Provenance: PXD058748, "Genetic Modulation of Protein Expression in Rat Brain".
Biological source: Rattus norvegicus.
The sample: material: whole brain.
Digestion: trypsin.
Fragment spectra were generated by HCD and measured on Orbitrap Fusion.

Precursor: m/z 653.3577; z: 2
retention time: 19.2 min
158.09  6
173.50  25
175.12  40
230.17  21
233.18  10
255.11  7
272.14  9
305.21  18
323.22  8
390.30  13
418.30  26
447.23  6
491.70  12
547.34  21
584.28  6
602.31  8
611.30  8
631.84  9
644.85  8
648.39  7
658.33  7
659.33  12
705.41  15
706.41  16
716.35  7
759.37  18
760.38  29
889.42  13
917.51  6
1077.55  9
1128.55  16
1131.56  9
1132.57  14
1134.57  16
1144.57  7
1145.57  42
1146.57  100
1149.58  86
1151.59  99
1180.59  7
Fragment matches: 158.09 y1-NH3 | 175.12 y1 | 272.14 y2-NH3 | 305.21 cleaved tag | 390.30 a1 | 418.30 b1 | 447.23 y4 | 547.34 b2 | 584.28 y6-NH3 | 648.39 b3 | 658.33 y7 | 705.41 b4 | 759.37 y8
Putative peptide: (tmtpro)-LETGPGGTNR, 99%
PTMs: a TMTpro tag on the N-terminus | Formula: C48[13C]7H93N15[15N]2O19 | Calculated monoisotopic mass: 1304.7009 Da | Precursor mass error: -0.1 ppm | Intensity explained: 24% | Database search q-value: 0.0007 | Taxon: Rattus norvegicus | Residues the ladder does not order: P5-G6, G7-N9